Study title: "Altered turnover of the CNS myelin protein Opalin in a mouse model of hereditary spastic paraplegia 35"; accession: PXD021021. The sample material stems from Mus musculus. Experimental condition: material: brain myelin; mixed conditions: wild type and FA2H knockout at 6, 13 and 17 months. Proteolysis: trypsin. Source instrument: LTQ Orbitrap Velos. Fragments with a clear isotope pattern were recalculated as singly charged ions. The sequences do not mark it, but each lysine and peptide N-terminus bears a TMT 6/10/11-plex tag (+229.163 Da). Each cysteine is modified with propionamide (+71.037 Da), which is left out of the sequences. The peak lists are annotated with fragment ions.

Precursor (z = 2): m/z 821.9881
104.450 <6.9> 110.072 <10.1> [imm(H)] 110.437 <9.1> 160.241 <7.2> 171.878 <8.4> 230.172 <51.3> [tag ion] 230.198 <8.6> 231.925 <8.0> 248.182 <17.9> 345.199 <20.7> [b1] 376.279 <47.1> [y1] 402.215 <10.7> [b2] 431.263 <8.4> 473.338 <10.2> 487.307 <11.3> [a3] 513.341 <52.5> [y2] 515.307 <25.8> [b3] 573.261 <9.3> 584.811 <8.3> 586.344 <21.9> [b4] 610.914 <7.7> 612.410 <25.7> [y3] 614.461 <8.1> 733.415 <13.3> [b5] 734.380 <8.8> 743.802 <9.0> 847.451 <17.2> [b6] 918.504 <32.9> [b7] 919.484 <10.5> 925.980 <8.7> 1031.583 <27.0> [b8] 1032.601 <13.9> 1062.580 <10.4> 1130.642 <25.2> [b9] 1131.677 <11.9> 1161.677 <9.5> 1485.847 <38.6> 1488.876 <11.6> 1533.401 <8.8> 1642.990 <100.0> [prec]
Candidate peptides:
1. DGLAFNAIVHK: 99%
Modifications: only the fixed ones | Molecular formula: C70[13C]8H125N17[15N]2O19 | Share of listed intensity explained: 65% | Bonds covered: 10 of 10 | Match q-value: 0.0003 | Source protein: Spectrin beta chain (Sptbn2, Q68FG2) | Location: 207-217 | Neutral mass: 1641.962 Da